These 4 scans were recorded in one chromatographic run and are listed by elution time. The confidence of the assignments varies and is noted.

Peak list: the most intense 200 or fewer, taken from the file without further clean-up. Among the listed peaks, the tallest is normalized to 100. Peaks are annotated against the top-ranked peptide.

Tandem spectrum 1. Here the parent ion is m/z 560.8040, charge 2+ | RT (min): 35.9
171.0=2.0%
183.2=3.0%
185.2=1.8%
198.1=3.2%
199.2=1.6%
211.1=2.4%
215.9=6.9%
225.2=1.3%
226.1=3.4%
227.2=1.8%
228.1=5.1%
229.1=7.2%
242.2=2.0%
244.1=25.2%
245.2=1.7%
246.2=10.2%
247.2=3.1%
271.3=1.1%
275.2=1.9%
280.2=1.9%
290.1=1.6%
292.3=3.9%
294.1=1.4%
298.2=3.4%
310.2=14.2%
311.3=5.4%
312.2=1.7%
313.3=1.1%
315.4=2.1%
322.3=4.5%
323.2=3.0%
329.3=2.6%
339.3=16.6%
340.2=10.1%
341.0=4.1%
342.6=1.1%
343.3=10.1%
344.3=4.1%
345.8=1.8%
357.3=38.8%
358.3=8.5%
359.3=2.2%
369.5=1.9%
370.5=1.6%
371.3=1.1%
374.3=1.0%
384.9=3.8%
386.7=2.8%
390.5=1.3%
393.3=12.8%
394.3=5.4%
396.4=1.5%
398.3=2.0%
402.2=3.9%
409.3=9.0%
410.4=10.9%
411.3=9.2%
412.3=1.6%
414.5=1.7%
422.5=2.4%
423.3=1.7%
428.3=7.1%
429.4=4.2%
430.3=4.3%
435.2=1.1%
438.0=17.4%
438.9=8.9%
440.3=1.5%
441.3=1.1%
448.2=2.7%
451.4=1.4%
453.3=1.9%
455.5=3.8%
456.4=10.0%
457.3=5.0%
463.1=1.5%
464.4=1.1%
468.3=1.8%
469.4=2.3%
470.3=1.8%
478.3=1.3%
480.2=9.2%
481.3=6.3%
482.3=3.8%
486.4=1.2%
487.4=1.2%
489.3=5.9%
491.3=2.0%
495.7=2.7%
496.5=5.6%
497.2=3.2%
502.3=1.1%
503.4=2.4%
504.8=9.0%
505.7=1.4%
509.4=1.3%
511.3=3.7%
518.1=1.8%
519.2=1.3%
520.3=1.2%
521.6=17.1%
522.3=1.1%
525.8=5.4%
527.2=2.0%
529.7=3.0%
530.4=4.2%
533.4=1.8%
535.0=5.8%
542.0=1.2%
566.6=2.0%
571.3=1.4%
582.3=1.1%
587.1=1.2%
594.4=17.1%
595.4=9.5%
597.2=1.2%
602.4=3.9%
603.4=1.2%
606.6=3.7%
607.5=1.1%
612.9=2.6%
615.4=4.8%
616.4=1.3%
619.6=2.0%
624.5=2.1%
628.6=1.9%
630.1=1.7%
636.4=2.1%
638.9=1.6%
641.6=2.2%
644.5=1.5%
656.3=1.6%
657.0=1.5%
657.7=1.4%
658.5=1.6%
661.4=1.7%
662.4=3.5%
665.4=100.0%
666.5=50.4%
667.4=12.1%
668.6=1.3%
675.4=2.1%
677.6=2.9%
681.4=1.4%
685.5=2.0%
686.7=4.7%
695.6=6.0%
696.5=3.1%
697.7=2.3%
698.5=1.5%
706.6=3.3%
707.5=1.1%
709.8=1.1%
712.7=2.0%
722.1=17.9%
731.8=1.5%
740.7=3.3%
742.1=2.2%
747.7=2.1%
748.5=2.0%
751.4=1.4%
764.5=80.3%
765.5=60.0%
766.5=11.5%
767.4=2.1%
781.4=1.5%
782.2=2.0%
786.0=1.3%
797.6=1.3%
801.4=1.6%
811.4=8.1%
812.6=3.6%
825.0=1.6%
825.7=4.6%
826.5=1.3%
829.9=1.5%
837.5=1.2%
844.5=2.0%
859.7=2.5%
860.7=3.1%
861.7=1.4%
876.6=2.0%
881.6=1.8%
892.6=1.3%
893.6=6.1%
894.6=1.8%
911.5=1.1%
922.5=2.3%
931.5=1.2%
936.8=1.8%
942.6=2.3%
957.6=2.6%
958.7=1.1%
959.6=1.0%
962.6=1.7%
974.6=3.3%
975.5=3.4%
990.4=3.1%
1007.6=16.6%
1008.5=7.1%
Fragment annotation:
310.2: y2 +YK
409.3: y3 +V
480.2: y4 +A
594.4: y5 +N
665.4: y6 +A
764.5: y7 +V
1007.6: y9 +NQ[Deamidated]
228.1: b2 +LN
357.3: b3 +Q[Deamidated]
456.4: b4 +V
811.4: b8
974.6: b9 +Y
211.1: b2-NH3
339.3: b3-H2O
428.3: a4
358.3: b3 M+1
666.5: y6 M+1
812.6: b8 M+1
1008.5: y9 M+1
Suggested sequence: LNQ[Deamidated]VANAVYK
Conf.: 0.70
Next best: LN[Deamidated]QVANAVYK (confidence 0.30)
The fragments leave the site open.

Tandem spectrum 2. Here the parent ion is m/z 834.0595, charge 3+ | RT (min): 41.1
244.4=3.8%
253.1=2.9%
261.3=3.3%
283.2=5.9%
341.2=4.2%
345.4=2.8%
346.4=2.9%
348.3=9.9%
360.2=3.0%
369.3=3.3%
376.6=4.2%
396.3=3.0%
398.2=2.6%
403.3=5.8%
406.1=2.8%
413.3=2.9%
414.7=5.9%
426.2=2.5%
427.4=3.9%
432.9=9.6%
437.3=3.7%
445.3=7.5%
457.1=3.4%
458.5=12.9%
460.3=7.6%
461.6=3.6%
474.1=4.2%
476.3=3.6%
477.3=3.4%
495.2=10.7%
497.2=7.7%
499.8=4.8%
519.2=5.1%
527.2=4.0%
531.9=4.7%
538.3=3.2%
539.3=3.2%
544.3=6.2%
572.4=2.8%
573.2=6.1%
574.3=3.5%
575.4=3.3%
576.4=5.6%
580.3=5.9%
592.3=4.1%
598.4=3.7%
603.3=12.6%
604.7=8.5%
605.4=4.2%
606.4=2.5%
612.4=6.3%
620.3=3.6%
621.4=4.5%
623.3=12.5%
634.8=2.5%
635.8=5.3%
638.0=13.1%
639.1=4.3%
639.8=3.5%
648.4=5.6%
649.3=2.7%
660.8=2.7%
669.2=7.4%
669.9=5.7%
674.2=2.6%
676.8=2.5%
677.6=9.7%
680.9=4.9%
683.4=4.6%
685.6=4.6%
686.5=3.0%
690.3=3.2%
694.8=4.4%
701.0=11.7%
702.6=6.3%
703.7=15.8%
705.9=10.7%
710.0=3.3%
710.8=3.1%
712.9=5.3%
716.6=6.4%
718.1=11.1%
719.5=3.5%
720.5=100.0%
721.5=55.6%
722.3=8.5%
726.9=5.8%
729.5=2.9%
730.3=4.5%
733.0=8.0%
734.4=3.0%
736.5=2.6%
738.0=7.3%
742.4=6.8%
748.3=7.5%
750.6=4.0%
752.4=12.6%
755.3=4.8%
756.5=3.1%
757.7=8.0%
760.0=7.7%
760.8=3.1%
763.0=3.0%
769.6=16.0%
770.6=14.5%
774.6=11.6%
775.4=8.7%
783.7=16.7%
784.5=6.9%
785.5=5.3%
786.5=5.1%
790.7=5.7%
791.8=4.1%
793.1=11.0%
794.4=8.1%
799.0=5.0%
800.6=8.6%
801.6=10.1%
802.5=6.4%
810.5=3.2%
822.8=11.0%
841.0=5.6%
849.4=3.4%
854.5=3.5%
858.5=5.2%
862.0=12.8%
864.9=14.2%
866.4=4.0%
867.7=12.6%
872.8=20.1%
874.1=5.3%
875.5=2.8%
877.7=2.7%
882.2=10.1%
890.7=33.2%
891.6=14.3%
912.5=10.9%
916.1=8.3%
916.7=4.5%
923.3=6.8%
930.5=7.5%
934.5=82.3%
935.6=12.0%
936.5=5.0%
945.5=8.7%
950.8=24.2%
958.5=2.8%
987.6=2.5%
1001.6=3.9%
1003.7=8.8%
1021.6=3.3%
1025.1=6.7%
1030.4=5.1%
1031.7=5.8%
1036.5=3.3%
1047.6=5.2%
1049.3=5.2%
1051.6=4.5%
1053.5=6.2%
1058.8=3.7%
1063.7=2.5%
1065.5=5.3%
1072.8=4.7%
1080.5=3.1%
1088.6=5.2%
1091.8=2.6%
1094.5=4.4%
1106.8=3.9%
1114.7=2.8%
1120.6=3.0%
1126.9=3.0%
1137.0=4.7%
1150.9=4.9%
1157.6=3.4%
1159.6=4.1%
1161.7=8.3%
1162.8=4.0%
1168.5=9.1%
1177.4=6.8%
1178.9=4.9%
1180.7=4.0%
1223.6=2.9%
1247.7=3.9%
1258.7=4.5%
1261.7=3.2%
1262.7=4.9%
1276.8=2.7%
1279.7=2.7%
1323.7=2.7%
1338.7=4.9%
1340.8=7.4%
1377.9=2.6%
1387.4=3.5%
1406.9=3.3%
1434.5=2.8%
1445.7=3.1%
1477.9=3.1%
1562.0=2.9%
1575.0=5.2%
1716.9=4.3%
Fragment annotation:
261.3: y2 +NK
348.3: y3 +S
495.2: y4 +F
623.3: y5 +Q
720.5: y6 +P
934.5: y8 +TL
1047.6: y9 +I
1161.7: y10 +N
1276.8: y11 +D
703.7: y12++ +E
648.4: b5
432.9: b7++ +TD
1094.5: b9 +TE
1223.6: b10 +E
1338.7: b11 +D
783.7: b13++ +NI
890.7: b15++ +TL
603.3: b10-H2O++
774.6: b13-H2O++
718.1: b12-H2O++ or b18+++
649.3: b5 M+1
721.5: y6 M+1
935.6: y8 M+1
1162.8: y10 M+1
Suggested sequence: RM[Oxidation]EKSTDTEEDNITLPQFSNK selected as M+1
Conf.: 0.85
Share of listed intensity explained: 31%; Taxon: Sus scrofa

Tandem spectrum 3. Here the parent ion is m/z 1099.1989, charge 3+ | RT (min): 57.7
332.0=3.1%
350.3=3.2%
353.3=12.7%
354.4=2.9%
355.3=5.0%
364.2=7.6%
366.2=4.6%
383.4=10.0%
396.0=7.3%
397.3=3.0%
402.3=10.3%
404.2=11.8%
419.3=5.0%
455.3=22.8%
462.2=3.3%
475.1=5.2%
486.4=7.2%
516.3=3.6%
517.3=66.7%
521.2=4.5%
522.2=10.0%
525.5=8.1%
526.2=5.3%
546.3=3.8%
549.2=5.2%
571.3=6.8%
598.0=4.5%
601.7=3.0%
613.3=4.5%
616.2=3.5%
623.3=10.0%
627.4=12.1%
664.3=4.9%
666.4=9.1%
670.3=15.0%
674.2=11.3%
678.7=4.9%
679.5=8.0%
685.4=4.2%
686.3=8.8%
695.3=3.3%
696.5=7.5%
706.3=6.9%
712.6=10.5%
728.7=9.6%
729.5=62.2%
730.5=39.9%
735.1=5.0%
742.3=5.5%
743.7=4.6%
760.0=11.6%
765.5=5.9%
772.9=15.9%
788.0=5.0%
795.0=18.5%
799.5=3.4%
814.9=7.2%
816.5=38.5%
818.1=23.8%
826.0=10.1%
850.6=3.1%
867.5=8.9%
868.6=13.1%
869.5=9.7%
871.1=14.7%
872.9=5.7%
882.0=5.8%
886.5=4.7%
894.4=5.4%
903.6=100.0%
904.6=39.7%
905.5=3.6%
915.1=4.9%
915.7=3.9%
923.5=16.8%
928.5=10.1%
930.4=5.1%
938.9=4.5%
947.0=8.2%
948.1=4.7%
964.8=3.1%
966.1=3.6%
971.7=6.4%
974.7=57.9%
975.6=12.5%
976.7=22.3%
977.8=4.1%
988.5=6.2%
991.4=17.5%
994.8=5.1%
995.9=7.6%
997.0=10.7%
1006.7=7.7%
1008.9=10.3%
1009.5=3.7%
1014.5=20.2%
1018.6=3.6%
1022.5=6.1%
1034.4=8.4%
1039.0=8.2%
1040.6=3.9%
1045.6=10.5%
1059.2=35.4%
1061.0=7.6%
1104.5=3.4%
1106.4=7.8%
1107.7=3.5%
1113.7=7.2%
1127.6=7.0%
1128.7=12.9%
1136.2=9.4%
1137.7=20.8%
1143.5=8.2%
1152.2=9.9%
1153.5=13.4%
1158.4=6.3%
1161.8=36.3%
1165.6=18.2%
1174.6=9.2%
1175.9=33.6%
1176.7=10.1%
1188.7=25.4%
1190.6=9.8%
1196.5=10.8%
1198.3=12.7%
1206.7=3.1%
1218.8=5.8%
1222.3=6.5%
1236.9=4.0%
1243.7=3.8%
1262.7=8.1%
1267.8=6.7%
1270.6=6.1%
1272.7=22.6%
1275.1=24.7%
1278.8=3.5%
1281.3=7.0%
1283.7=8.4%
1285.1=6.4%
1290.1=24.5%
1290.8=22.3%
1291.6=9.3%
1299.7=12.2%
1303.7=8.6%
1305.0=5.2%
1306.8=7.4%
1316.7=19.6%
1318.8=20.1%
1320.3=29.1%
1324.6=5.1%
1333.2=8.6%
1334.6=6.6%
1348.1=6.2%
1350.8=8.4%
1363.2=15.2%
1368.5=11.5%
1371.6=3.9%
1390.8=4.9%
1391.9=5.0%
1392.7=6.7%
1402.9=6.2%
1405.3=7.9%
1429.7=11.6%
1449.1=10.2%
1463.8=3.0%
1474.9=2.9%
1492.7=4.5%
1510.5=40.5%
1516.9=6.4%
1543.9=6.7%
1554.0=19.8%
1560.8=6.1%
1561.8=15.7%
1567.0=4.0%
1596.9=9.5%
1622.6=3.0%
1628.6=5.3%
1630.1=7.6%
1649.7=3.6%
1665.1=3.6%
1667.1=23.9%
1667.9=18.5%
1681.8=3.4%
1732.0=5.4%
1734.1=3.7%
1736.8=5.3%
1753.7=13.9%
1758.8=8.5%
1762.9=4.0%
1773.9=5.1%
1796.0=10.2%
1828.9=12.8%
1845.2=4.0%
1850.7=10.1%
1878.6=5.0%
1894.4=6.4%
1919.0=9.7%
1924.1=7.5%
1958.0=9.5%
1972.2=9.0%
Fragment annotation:
404.2: y3 +QTR
517.3: y4 +L
729.5: y6 +PD
816.5: y7 +S
903.6: y8 +S
974.7: y9 +A
1174.6: y11 +AE
1402.9: y13 +LD
1318.8: y25++
1368.5: y26++ +V
364.2: b3 +YLS
988.5: b10
1667.1: b16
947.0: b18++ +PE
1283.7: b25++
1510.5: b29++
1272.7: y12-NH3
1306.8: b13-H2O
1152.2: b22-H2O++
904.6: y8 M+1
975.6: y9 M+1
1667.9: b16 M+1
Suggested sequence: YLSPVVGGSQAQHLDNPELDAEASSPDLQTR selected as M+1
Conf.: 0.45
Next best: YLSPVVGGSQAQ[Deamidated]HLDNPELDAEASSPDLQTR (confidence 0.20); YLSPVVGGSQ[Deamidated]AQHLDNPELDAEASSPDLQTR (confidence 0.15)

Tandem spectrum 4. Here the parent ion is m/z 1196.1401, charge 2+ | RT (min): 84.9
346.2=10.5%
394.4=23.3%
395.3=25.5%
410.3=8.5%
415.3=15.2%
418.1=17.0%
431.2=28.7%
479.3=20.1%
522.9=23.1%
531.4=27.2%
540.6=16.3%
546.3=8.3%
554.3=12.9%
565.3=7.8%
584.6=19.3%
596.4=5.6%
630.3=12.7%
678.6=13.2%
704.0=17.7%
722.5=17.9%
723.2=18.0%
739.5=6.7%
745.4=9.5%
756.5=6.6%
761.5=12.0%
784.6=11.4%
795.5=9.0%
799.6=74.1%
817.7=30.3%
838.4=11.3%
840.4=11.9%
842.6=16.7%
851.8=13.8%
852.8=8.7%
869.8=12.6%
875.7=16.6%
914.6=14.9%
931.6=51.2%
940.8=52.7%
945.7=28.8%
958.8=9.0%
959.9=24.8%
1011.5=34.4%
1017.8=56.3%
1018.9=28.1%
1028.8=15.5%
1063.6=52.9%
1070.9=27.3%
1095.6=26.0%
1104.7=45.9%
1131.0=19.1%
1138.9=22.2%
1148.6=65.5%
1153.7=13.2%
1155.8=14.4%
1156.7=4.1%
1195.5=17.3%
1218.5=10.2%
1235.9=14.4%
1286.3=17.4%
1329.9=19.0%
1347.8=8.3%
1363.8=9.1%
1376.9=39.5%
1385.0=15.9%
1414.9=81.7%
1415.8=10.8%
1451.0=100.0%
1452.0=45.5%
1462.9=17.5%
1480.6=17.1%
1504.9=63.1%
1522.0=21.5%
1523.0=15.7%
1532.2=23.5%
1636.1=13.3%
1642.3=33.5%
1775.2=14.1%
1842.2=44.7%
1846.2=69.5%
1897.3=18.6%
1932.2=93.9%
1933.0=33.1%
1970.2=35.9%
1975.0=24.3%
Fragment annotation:
531.4: y5
817.7: y8 +GTQ
1017.8: y10 +SI
1148.6: y11 +M
1235.9: y12 +S
1636.1: y16
1846.2: y18 +PL
346.2: b3 +TPF
546.3: b5 +IS
756.5: b7 +PL
869.8: b8 +L
940.8: b9 +A
1347.8: y13-NH3
739.5: b7-NH3
851.8: b8-H2O
852.8: b8-H2O M+1
1018.9: y10 M+1
Suggested sequence: TPFISPLLASQ[Deamidated]SMSIGTQIGTLK
Conf.: 0.60
Next best: TPFISPLLASQSMSIGTQIGTLK selected as M+1 (confidence 0.05)
Either deamidation, or the instrument picked a heavier isotope.

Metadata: The specimen is from Sus scrofa domesticus. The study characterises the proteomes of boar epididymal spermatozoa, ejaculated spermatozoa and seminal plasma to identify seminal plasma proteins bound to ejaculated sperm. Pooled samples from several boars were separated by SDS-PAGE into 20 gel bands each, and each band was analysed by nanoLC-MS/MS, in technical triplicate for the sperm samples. Experimental condition: strain: Pietrain; material: epididymal spermatozoa; health: mature fertile; fraction: gel band 16; extract: SDS extraction, SDS-PAGE in-gel tryptic digest. For digestion, trypsin was used. The fragmentation method was CID, and the measurements were made on LTQ Orbitrap Velos. Fragment m/z values are accurate only to about 0.5.